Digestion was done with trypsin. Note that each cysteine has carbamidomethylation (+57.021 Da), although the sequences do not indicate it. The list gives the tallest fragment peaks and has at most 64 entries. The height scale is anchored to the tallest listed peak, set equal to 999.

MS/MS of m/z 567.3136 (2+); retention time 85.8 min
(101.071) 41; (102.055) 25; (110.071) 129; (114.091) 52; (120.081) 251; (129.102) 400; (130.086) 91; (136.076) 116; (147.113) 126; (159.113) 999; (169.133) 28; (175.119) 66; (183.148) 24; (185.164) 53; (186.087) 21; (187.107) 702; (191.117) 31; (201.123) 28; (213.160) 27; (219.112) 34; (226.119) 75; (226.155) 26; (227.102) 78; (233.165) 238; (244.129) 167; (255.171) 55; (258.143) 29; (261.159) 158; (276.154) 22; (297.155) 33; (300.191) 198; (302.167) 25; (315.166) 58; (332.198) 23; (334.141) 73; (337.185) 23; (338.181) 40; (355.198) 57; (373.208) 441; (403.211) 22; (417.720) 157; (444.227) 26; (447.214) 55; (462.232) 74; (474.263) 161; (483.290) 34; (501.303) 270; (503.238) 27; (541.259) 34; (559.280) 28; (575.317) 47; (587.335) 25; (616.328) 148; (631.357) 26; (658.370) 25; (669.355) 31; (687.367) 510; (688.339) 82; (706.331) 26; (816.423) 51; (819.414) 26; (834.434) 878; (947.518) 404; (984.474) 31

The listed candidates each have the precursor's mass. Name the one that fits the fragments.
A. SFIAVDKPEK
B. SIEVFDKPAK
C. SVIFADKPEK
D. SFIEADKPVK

C, i.e. SVIFADKPEK.

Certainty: confident, 99%
Matched peaks: 102.055 is imm(E) | 120.081 is imm(F) | 129.102 is y1-H2O | 130.086 is y1-NH3 | 147.113 is y1 | 159.113 is a2 | 185.164 is int. VI-CO | 187.107 is b2 | 191.117 is int. FA-CO | 213.160 is int. VI | 219.112 is int. FA | 226.155 is int. KP | 227.102 is int. PE | 233.165 is int. IF-CO | 244.129 is int. DK | 258.143 is y2-H2O | 261.159 is int. IF | 276.154 is y2 | 300.191 is b3 | 315.166 is int. ADK | 332.198 is int. IFA | 334.141 is int. FAD | 355.198 is y3-H2O | 373.208 is y3 | 417.720 is y7²⁺ | 462.232 is int. FADK | 474.263 is y8²⁺ | 483.290 is y4-H2O | 501.303 is y4 | 616.328 is y5 | 669.355 is y6-H2O | 687.367 is y6 | 816.423 is y7-H2O | 834.434 is y7 | 947.518 is y8